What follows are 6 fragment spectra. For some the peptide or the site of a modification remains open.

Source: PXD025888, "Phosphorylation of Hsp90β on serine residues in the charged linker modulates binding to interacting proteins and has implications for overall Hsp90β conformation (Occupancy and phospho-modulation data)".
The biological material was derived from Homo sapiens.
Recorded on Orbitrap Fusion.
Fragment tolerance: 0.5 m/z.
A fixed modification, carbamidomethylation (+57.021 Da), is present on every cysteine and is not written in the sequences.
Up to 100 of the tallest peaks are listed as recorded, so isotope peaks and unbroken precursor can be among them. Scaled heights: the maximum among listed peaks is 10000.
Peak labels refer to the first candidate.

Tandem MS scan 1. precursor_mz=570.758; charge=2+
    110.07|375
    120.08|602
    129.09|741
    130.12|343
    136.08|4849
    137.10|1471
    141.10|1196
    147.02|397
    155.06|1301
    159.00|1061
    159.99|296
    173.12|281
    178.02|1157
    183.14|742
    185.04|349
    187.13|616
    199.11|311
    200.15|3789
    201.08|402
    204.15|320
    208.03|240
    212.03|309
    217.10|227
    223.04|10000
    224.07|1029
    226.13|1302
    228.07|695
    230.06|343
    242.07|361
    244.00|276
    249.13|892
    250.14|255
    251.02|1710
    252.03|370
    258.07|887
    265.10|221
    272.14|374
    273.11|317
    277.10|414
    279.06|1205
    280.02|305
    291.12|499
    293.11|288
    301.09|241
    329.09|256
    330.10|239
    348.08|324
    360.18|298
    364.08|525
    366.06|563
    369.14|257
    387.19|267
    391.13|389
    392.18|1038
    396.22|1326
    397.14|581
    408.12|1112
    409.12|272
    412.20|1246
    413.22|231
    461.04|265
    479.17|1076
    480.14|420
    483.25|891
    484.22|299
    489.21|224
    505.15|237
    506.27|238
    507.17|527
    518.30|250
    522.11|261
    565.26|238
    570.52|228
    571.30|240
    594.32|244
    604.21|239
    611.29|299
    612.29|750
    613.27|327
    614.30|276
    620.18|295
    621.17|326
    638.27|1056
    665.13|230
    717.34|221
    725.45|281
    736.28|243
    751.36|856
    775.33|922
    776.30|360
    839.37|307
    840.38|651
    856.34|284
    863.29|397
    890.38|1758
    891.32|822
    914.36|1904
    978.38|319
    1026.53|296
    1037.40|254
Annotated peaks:
155.06 → y(1)
226.13 → y(2)
412.20 → y(3)
483.25 → y(4)
612.29 → y(5)
775.33 → y(6)
890.38 → y(7)
251.02 → b(2)
366.06 → b(3)
594.32 → y(5)-H2O
348.08 → b(3)-H2O
223.04 → a(2)
136.08 → immonium Y
159.00 → immonium W
413.22 → y(3) M+1
484.22 → y(4) M+1
613.27 → y(5) M+1
776.30 → y(6) M+1
891.32 → y(7) M+1
Sequences that fit:
  SYDYEAWAK(+8) (secure)
Modifications: a heavy SILAC label on K9
From protein: RNA polymerase II-associated protein 3 (RPAP3, Q9H6T3)
Location: 87-95

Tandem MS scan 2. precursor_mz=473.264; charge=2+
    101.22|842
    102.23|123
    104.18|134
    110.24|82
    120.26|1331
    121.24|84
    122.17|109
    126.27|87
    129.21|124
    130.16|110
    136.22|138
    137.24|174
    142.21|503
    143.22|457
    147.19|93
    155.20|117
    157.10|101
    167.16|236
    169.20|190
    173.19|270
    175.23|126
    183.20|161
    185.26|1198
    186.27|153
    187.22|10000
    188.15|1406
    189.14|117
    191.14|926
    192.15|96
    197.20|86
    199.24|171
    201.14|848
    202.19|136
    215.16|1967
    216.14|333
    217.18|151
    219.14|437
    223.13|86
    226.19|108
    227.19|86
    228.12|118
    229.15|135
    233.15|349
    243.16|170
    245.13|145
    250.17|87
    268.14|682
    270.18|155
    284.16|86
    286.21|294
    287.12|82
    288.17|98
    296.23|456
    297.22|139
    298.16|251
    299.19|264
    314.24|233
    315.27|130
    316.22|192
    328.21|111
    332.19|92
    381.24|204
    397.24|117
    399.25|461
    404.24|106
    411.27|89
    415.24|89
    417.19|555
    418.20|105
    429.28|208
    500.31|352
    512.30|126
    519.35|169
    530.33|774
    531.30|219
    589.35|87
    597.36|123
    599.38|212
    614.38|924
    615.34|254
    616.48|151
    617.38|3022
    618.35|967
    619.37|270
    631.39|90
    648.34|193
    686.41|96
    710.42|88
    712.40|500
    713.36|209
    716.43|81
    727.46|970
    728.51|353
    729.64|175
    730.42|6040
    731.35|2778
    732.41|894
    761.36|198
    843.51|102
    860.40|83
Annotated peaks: no assignments
Sequences that fit: not identified

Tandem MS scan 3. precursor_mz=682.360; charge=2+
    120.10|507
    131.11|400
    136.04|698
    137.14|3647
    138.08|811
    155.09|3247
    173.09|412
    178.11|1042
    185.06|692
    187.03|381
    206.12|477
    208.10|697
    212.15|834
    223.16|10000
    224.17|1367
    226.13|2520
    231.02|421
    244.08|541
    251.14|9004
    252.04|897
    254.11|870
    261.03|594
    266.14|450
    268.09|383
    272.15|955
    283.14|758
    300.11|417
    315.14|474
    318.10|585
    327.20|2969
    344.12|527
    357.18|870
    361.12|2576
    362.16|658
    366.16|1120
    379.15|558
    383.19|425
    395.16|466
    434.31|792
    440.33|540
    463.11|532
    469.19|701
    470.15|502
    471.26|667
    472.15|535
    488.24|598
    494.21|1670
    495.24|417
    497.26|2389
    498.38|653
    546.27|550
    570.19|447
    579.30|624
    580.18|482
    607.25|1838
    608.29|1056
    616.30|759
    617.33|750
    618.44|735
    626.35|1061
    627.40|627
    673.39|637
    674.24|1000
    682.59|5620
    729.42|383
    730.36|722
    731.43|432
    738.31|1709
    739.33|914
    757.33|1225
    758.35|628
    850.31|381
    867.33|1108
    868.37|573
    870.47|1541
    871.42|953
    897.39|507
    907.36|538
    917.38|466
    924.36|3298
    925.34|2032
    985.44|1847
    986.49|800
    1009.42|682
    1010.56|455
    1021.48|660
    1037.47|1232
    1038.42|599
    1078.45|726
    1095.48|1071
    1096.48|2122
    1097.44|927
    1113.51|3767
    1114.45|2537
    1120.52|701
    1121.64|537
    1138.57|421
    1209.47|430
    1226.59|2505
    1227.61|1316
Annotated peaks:
155.09 → y(1)
226.13 → y(2)
327.20 → y(3)
440.33 → y(4)
497.26 → y(5)
626.35 → y(6)
757.33 → y(7)
870.47 → y(8)
985.44 → y(9)
1113.51 → y(10)
1226.59 → y(11)
251.14 → b(2)
379.15 → b(3)
494.21 → b(4)
607.25 → b(5)
738.31 → b(6)
867.33 → b(7)
924.36 → b(8)
1037.47 → b(9)
1138.57 → b(10)
1209.47 → b(11)
137.14 → y(1)-H2O
208.10 → y(2)-H2O
1095.48 → y(10)-H2O
1096.48 → y(10)-NH3
361.12 → b(3)-H2O
850.31 → b(7)-NH3
907.36 → b(8)-NH3
1120.52 → b(10)-H2O
223.16 → a(2)
579.30 → a(5)
1009.42 → a(9)
495.24 → b(4) M+1
498.38 → y(5) M+1
758.35 → y(7) M+1
868.37 → b(7) M+1
871.42 → y(8) M+1
925.34 → b(8) M+1
986.49 → y(9) M+1
1038.42 → b(9) M+1
1097.44 → y(10)-NH3 M+1
1114.45 → y(10) M+1
1121.64 → b(10)-H2O M+1
1227.61 → y(11) M+1
Sequences that fit:
  HLQDLMEGLTAK(+8) (secure)
Modifications: a heavy SILAC label on K12
From protein: DNA topoisomerase 1 (TOP1, P11387)
Location: 576-587

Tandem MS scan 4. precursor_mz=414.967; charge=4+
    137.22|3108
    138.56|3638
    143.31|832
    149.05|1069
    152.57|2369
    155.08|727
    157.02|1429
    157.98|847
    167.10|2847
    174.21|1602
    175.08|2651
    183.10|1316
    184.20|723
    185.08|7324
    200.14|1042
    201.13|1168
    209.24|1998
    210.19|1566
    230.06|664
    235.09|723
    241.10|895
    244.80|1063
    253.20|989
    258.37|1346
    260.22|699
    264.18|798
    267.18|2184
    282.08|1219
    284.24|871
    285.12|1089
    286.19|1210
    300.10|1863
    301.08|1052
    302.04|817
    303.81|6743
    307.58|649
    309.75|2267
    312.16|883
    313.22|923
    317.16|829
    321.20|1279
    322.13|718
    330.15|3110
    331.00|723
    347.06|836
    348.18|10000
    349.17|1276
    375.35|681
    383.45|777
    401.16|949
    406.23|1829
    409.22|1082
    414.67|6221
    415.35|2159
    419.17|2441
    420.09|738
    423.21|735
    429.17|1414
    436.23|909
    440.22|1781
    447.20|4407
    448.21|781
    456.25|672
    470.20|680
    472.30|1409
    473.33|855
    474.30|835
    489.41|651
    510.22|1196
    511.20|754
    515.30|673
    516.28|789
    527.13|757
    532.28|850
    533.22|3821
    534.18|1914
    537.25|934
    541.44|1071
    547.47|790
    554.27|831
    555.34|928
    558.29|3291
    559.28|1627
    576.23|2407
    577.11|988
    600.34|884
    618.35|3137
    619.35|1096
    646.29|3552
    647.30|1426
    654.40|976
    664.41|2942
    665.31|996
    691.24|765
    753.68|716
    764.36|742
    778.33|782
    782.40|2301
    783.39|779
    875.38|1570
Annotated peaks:
185.08 → y(1)
348.18 → y(2)
447.20 → y(3)
576.23 → y(4)
691.24 → y(5)
778.33 → y(6)
875.38 → y(7)
152.57 → b(2)²⁺
419.17 → b(3)
533.22 → b(4)
267.18 → b(4)²⁺
646.29 → b(5)
782.40 → b(6)
440.22 → b(7)²⁺
541.44 → b(9)²⁺
167.10 → y(1)-H2O
330.15 → y(2)-H2O
558.29 → y(4)-H2O
401.16 → b(3)-H2O
515.30 → b(4)-H2O
516.28 → b(4)-NH3
764.36 → b(6)-H2O
429.17 → y(3)-H2O or y(7)-H2O²⁺
420.09 → b(3) M+1
448.21 → y(3) M+1
577.11 → y(4) M+1
647.30 → b(5) M+1
783.39 → b(6) M+1
Sequences that fit:
  R(+10)HDNIK(+8)PSDEVYR(+10) (secure)
Modifications: a heavy SILAC label on R1, a heavy SILAC label on K6 and a heavy SILAC label on R13
From protein: Pre-mRNA-processing factor 39 (PRPF39, Q86UA1)
Location: 141-153

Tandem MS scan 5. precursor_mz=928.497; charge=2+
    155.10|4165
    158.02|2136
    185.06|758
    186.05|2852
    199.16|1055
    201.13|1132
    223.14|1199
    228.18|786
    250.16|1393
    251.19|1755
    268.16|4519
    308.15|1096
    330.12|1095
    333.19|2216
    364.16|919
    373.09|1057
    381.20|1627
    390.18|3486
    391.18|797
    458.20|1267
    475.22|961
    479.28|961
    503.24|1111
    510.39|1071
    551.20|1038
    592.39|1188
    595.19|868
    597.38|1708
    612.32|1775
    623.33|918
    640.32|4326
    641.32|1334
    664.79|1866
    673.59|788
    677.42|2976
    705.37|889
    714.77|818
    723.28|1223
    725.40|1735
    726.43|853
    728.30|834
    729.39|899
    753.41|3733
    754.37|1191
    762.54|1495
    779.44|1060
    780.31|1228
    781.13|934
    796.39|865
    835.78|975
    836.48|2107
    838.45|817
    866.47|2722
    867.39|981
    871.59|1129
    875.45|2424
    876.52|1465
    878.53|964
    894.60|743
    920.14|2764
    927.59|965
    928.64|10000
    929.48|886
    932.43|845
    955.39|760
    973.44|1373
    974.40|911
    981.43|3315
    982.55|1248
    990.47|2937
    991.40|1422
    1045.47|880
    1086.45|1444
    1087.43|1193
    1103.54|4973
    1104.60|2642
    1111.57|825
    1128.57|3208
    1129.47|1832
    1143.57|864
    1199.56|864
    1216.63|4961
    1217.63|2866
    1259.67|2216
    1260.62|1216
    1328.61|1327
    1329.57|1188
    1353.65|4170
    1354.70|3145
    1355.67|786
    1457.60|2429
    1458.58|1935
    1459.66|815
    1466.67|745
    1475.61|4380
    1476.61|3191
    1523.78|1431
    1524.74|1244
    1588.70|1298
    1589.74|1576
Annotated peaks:
155.10 → y(1)
268.16 → y(2)
381.20 → y(3)
510.39 → y(4)
597.38 → y(5)
728.30 → y(6)
875.45 → y(7)
990.47 → y(8)
1103.54 → y(9)
1216.63 → y(10)
1353.65 → y(11)
677.42 → y(11)²⁺
1466.67 → y(12)
1523.78 → y(13)
762.54 → y(13)²⁺
871.59 → y(15)²⁺
186.05 → b(2)
333.19 → b(3)
390.18 → b(4)
503.24 → b(5)
640.32 → b(6)
753.41 → b(7)
866.47 → b(8)
981.43 → b(9)
1128.57 → b(10)
1259.67 → b(11)
1475.61 → b(13)
1588.70 → b(14)
250.16 → y(2)-H2O
973.44 → y(8)-NH3
373.09 → b(4)-NH3
623.33 → b(6)-NH3
1111.57 → b(10)-NH3
1328.61 → b(12)-H2O
158.02 → a(2)
475.22 → a(5)
612.32 → a(6)
838.45 → a(8)
391.18 → b(4) M+1
641.32 → b(6) M+1
754.37 → b(7) M+1
867.39 → b(8) M+1
876.52 → y(7) M+1
974.40 → y(8)-NH3 M+1
982.55 → b(9) M+1
991.40 → y(8) M+1
1104.60 → y(9) M+1
1129.47 → b(10) M+1
1217.63 → y(10) M+1
1260.62 → b(11) M+1
1354.70 → y(11) M+1
1476.61 → b(13) M+1
1524.74 → y(13) M+1
1589.74 → b(14) M+1
Sequences that fit:
  NAFGLHLIDFMSEILK(+8) (secure)
Modifications: a heavy SILAC label on K16
From protein: Condensin complex subunit 2 (NCAPH, Q15003)
Location: 127-142

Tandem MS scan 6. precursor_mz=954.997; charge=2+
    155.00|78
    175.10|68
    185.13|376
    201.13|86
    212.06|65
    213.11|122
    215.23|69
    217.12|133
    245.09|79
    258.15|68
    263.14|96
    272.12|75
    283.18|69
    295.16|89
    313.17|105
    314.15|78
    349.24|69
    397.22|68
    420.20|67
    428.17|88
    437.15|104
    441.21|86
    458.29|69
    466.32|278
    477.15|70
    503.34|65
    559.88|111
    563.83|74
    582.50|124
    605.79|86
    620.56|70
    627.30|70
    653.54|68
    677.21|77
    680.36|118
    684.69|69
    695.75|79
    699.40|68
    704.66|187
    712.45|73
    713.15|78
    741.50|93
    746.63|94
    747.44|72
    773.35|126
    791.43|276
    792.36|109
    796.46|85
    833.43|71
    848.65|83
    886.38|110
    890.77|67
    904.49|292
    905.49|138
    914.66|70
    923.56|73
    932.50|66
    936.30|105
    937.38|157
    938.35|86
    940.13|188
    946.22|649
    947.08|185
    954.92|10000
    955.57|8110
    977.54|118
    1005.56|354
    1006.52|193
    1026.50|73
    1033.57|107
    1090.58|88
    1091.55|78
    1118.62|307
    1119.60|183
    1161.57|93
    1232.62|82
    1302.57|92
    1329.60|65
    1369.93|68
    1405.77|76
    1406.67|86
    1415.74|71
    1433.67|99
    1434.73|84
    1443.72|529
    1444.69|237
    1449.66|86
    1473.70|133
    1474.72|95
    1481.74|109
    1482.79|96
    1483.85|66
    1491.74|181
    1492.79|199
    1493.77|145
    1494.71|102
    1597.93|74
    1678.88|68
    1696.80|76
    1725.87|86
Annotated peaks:
185.13 → y(1)
313.17 → y(2)
791.43 → y(6)
904.49 → y(7)
1033.57 → y(8)
1161.57 → y(9)
1232.62 → y(10)
1443.72 → y(12)
1696.80 → y(14)
213.11 → b(2)
466.32 → b(4)
1005.56 → b(9)
1118.62 → b(10)
1433.67 → b(13)
295.16 → y(2)-H2O
458.29 → y(3)-H2O
773.35 → y(6)-H2O
1329.60 → y(11)-NH3
1678.88 → y(14)-H2O
1415.74 → b(13)-H2O
977.54 → a(9)
1405.77 → a(13)
946.22 → precursor-H2O²⁺
792.36 → y(6) M+1
905.49 → y(7) M+1
1006.52 → b(9) M+1
1119.60 → b(10) M+1
1434.73 → b(13) M+1
1444.69 → y(12) M+1
Sequences that fit:
  VLSR(+10)PNAQELPSMYQR(+10) (secure)
Modifications: a heavy SILAC label on R4 and a heavy SILAC label on R16
From protein: Prohibitin-2 (PHB2, Q99623)
Location: 108-123